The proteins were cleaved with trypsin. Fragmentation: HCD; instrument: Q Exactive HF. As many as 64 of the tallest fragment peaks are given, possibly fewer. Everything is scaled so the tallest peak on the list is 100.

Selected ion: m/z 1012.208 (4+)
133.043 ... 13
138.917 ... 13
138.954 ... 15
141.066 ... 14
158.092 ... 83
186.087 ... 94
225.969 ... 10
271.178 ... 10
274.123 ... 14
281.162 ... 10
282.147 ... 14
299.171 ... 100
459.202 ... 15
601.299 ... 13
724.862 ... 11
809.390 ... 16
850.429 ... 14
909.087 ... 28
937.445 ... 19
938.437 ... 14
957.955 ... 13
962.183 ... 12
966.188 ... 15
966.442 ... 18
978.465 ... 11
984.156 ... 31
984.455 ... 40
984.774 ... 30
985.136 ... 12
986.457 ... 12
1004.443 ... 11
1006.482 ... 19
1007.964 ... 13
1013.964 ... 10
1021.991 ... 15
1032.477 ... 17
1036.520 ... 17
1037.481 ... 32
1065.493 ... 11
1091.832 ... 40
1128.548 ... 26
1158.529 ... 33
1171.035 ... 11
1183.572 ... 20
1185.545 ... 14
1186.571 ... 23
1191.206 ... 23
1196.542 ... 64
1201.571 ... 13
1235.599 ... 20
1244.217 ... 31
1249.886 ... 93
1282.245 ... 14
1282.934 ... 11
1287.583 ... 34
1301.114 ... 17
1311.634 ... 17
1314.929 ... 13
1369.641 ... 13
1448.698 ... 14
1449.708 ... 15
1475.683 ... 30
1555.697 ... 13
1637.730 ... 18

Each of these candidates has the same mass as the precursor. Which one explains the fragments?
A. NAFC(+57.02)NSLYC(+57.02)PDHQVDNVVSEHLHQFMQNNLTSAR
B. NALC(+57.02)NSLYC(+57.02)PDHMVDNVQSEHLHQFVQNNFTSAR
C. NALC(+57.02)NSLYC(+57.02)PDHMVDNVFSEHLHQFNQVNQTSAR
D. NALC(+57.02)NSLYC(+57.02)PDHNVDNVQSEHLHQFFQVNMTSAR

Answer: B
Totals of matched b and y ions: 3 for A, 24 for B, 16 for C and 13 for D.

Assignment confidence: 99%
Explained peaks: 809.390 y7; 937.445 y8; 1036.520 y9; 1183.572 y10; 1311.634 y11; 1448.698 y12; 724.862 y12^2+; 957.955 y16^2+; 1021.991 y17^2+; 1128.548 y19^2+; 1235.599 y21^2+; 1301.114 y22^2+; 1369.641 y23^2+; 1475.683 y25^2+; 1555.697 y26^2+; 1037.481 y26^3+; 1091.832 y27^3+; 1158.529 y29^3+; 1196.542 y30^3+; 1249.886 y31^3+; 1287.583 y32^3+; 186.087 b2; 299.171 b3; 459.202 b4; 281.162 b3-H2O; 282.147 b3-NH3; 158.092 a2; 271.178 a3; 274.123 int(LC(+57.02)); 133.043 Imm-C(cam); 1449.708 y12 iso1